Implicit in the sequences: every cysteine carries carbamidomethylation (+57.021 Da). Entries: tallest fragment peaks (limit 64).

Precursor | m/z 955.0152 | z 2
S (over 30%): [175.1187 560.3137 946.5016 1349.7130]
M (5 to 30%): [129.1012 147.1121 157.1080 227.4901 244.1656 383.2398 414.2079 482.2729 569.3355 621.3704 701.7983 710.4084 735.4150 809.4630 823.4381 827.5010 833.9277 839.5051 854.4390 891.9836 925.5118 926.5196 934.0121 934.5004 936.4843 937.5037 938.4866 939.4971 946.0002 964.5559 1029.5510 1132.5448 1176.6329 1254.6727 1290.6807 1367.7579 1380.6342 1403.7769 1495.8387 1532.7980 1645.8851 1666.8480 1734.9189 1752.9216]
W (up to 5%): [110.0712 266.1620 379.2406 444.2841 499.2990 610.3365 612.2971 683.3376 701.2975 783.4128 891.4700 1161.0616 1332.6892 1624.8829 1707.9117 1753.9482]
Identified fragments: 175.12 = y1, 560.31 = y5, 1254.67 = y12, 1367.76 = y13, 1495.84 = y14, 1624.88 = y15, 1752.92 = y16, 414.21 = b3, 783.41 = b6, 854.44 = b7, 1349.71 = b12, 1734.92 = b16, 157.11 = y1-H2O, 939.50 = y9-NH3, 936.48 = b8-NH3, 1332.69 = b12-NH3, 946.00 = prec-H2O(2+), 946.50 = prec-NH3(2+), 612.30 = internal PLADSQ
Peptide call: RQEQIQAVPLADSQAVR (99%)
PTMs: none
Molecular formula: C80H137N27O27
Monoisotopic mass: 1908.0177 Da
Intensity explained: 49%
Backbone bonds with an ion: 9 of 16
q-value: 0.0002
Source protein: Plectin (PLEC, A0A3Q1MRS3)
Organism: Bos taurus
Neutral mass: 1908.016 Da
Order not fixed by the main ion series: V8-D12, S13-V16

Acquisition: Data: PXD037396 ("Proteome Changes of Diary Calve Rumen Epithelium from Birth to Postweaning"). The sample was obtained from Bos taurus. Sample conditions: strain: Holstein; material: rumen epithelium. The peptides result from digestion with trypsin. Instrument used: Q Exactive HF. Fragmentation used: HCD.